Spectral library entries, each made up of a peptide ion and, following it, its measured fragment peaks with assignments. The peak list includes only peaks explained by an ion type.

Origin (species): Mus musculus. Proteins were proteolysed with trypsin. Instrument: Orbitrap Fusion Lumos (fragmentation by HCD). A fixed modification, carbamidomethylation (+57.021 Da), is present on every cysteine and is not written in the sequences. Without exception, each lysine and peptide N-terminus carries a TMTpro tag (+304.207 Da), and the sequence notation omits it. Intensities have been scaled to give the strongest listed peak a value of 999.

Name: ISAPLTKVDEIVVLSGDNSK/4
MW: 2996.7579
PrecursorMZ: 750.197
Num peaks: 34
215.102 40 internal-VD
245.077 50 internal-DE
305.215 102 whole tag
344.145 76 internal-VDE
358.161 29 internal-DEI
418.300 77 b1
451.320 298 y1
505.333 42 b2
538.353 198 y2
576.368 372 b3
635.367 44 y3-NH3
647.403 37 internal-KVD
652.395 159 y3
660.431 429 b7^2+
709.966 181 b8^2+
748.455 51 internal-TKVD
767.419 60 y4
767.486 168 b9^2+
776.447 31 internal-KVDE
786.505 86 b5
806.431 32 y5-H2O
807.418 58 y5-NH3
824.444 257 y5
832.001 999 b10^2+
888.543 534 b11^2+
893.465 58 y6-H2O
894.454 80 y6-NH3
911.476 282 y6
938.078 371 b12^2+
987.610 126 b13^2+
1006.548 30 y7-H2O
1007.529 49 y7-NH3
1024.561 97 y7
1123.632 38 y8
Chance of being right: 0.99

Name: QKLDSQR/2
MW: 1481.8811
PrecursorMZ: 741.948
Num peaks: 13
175.119 231 y1
305.213 88 whole tag
390.210 999 y3
433.272 119 b1
488.210 49 y4-NH3
505.236 66 y4
547.348 78 b4^2+
654.895 64 b6^2+
732.941 89 precursor-H2O^2+
733.433 232 precursor-NH3^2+
865.572 57 b2
1050.619 79 y6
1093.687 305 b4
Chance of being right: 0.85

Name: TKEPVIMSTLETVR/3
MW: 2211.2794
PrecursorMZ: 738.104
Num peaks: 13
175.119 614 y1
305.215 559 whole tag
375.236 254 y3
406.261 189 b1
484.308 645 b3^2+
582.370 803 b5^2+
638.911 533 b6^2+
789.466 198 b9-H2O^2+
798.471 181 b9^2+
805.447 387 y7
936.484 541 y8
1049.568 410 y9
1245.689 999 y11
Chance of being right: 0.99